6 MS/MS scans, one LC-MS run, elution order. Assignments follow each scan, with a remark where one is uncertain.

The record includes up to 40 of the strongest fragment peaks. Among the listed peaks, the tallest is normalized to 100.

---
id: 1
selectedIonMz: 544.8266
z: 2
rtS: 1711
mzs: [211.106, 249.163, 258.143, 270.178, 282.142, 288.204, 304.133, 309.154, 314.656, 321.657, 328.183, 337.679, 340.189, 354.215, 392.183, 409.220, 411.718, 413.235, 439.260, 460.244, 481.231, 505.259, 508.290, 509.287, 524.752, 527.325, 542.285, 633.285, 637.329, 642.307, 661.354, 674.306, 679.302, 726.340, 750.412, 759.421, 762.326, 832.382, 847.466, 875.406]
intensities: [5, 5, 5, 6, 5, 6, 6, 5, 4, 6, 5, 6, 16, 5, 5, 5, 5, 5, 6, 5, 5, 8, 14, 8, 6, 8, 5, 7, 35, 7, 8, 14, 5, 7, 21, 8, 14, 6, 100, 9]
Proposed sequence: LKPLEVAYR [confident]
Calculated mass: 1087.6390 Da
Precursor mass error: -0.3 ppm
Precursor neutral mass: 1087.639 Da
Residues whose order the peaks leave open: L1-K2, A7-R9
Fragment ions:
- y3, 409.220
- y4, 508.290
- y5, 637.329
- y6, 750.412
- y7, 847.466

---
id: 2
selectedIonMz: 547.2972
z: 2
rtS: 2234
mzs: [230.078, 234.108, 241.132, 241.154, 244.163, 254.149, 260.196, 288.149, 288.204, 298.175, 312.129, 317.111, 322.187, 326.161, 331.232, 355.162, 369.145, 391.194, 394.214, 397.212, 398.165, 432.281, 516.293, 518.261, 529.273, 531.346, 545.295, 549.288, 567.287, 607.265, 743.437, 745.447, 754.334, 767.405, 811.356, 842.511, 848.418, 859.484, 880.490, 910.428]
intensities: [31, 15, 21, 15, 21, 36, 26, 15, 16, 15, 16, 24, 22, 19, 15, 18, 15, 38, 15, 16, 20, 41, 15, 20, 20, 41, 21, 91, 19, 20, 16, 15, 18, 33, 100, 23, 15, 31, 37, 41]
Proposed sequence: FSNDVVTALK [confident]
Calculated mass: 1092.5815 Da
Precursor mass error: -1.5 ppm
Precursor neutral mass: 1092.580 Da
Residues whose order the peaks leave open: F1-S2, D4-V5, L9-K10
Fragment ions:
- y2, 260.196
- y3, 331.232
- y4, 432.281
- y5, 531.346
- y7, 745.447
- y8, 859.484

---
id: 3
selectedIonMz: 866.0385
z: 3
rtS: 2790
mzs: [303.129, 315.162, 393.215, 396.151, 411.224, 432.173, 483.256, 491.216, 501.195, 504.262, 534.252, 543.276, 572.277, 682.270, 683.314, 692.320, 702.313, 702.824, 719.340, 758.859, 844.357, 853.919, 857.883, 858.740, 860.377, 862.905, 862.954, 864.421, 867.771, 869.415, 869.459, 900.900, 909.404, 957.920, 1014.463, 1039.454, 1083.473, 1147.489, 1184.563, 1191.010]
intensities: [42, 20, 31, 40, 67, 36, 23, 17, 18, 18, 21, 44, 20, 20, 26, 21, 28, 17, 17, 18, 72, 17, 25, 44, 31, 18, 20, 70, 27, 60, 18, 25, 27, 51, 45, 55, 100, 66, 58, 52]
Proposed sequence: GSASESYNIDMEDDNIDHVELDK [probable]
Calculated mass: 2595.0919 Da
Precursor mass error: +0.7 ppm
Precursor neutral mass: 2595.094 Da
Residues whose order the peaks leave open: G1-A3, D10-V19, E20-K23
Fragment ions:
- y4, 504.262
- y14++, 844.357
- y15++, 900.900
- y16++, 957.920
- y17++, 1039.454
- y19++, 1147.489
- y20++, 1191.010
- b4, 303.129
- b5, 432.173
- b7, 682.270
- b9, 909.404
- b6-H2O, 501.195

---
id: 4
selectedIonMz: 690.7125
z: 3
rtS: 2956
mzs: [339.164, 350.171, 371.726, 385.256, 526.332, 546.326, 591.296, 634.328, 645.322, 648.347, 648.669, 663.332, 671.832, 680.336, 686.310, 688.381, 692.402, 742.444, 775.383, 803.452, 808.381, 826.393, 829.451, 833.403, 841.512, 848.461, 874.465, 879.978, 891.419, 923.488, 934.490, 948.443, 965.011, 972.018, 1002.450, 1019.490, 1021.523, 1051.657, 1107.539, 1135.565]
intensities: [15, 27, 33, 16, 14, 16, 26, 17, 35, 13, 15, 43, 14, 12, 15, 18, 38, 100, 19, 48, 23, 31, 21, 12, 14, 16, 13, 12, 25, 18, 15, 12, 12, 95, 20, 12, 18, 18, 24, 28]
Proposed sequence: FITNTNAEGAPIVPVSAQLK [probable]
Calculated mass: 2069.1157 Da
Precursor mass error: -0.0 ppm
Precursor neutral mass: 2069.116 Da
Residues whose order the peaks leave open: F1-E8, P11-I12, P14-V15, S16-K20
Fragment ions:
- y5, 546.326
- y7, 742.444
- y7++, 371.726
- y8, 841.512
- y10, 1051.657
- y10++, 526.332
- b8, 891.419
- b9, 948.443
- b10, 1019.490
- b10-NH3, 1002.450
Further peaks fit a co-eluting peptide: EINSMLVEISDK/2 at m/z 689.35, with y5 591.296, y7 803.452, y8 934.490, y9 1021.523, y10 1135.565

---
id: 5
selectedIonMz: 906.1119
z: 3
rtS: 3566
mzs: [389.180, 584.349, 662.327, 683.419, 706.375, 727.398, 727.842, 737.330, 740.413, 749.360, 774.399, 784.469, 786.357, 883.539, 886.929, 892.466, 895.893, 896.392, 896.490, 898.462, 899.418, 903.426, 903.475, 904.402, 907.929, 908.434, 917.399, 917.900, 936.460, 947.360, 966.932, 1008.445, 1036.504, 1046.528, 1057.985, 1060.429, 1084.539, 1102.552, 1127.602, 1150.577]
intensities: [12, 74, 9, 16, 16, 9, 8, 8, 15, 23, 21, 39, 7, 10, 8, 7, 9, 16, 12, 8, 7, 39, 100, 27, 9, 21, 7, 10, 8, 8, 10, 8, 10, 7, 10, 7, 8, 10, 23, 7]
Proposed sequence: ELFDHVTC(cam)NISSSVDEVTVPGALAR [possible]
Precursor neutral mass: 2715.314 Da
Fragment ions:
- y6, 584.349
- y7, 683.419
- y8, 784.469
- y9, 883.539
- y11, 1127.602
- b16++, 917.399
- b17++, 966.932
- b14-H2O++, 786.357
- b18-H2O++, 1008.445
- b19-H2O++, 1057.985
- b16++ M+1, 917.900

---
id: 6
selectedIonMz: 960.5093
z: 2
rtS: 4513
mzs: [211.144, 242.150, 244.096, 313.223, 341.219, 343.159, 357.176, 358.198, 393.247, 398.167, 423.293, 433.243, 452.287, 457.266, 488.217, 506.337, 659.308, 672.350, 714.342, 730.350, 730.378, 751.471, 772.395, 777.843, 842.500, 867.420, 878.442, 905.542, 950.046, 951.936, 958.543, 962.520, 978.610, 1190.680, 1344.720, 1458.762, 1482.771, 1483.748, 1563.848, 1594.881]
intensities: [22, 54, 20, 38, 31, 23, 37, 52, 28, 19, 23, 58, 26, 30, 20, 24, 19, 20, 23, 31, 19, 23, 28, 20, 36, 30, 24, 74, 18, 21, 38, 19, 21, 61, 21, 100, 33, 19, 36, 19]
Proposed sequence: DQIMELGDIGQTIIFVK [probable]
Calculated mass: 1919.0074 Da
Precursor mass error: -1.7 ppm
Precursor neutral mass: 1919.004 Da
Residues whose order the peaks leave open: D1-Q2, E5-L6, G7-I9, G10-I13, F15-K17
Fragment ions:
- y3, 393.247
- y4, 506.337
- y8, 905.542
- y11, 1190.680
- y14, 1563.848
- b2, 244.096
- b3, 357.176
- b4, 488.217
- b6, 730.350

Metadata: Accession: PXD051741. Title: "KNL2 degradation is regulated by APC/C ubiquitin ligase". Sample species: Arabidopsis thaliana. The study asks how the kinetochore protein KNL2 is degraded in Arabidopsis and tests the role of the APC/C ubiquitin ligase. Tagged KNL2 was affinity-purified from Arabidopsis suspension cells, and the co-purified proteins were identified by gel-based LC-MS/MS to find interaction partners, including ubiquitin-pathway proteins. Conditions of this sample: extract: IgG bead affinity purification, in-gel tryptic digest. Protease used: trypsin. Instrument of acquisition: maXis.